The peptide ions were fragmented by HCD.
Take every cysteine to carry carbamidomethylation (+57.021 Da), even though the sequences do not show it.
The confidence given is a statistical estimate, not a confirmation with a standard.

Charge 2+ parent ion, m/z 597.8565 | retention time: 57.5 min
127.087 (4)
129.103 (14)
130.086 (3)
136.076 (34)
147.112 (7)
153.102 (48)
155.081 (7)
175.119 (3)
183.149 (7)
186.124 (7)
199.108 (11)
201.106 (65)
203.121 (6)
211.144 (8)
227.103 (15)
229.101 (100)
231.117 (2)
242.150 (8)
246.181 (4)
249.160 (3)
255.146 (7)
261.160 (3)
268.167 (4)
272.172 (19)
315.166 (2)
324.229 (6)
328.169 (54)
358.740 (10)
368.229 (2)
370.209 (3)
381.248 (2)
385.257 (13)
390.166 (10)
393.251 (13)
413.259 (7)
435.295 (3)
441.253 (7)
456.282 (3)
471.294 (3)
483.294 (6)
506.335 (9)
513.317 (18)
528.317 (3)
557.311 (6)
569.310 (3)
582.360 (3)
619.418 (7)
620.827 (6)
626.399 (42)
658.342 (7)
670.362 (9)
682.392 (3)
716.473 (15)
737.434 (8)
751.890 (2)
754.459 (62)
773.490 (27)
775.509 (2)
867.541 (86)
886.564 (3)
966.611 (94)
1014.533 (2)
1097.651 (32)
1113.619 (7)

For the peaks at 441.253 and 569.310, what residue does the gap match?
That is a gap of 128.057, so it matches glutamine (Q) (residue mass 128.059).

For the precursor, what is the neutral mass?
The calculation (m/z − 1.00728) × 2 returns 1193.698 Da.

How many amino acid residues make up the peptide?
A total of 10 residues.

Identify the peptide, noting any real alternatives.
1. PMVIQLQLPR | near certain

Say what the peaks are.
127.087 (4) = none
129.103 (14) = none
130.086 (3) = none
136.076 (34) = none
147.112 (7) = none
153.102 (48) = none
155.081 (7) = none
175.119 (3) = y1
183.149 (7) = LP-CO internal
186.124 (7) = none
199.108 (11) = none
201.106 (65) = a2
203.121 (6) = MV-CO internal
211.144 (8) = LP internal
227.103 (15) = none
229.101 (100) = b2
231.117 (2) = MV internal
242.150 (8) = IQ internal
246.181 (4) = none
249.160 (3) = none
255.146 (7) = y2-NH3
261.160 (3) = none
268.167 (4) = none
272.172 (19) = y2
315.166 (2) = none
324.229 (6) = none
328.169 (54) = b3
358.740 (10) = none
368.229 (2) = y3-NH3
370.209 (3) = QLQ internal
381.248 (2) = none
385.257 (13) = y3
390.166 (10) = none
393.251 (13) = none
413.259 (7) = a4
435.295 (3) = none
441.253 (7) = b4
456.282 (3) = none
471.294 (3) = none
483.294 (6) = IQLQ internal
506.335 (9) = none
513.317 (18) = y4
528.317 (3) = none
557.311 (6) = none
569.310 (3) = b5
582.360 (3) = none
619.418 (7) = none
620.827 (6) = none
626.399 (42) = y5
658.342 (7) = none
670.362 (9) = none
682.392 (3) = b6
716.473 (15) = none
737.434 (8) = y6-NH3
751.890 (2) = none
754.459 (62) = y6
773.490 (27) = none
775.509 (2) = none
867.541 (86) = y7
886.564 (3) = none
966.611 (94) = y8
1014.533 (2) = none
1097.651 (32) = y9
1113.619 (7) = none

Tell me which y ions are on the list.
y1, y2, y3, y4, y5, y6, y7, y8 and y9.

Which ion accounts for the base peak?
m/z 229.101 corresponds to b2, i.e. the first 2 residues (PM), charge 1+.

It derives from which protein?
Polyunsaturated fatty acid lipoxygenase ALOX15 (ALOX15, P16050), residues 313 to 322.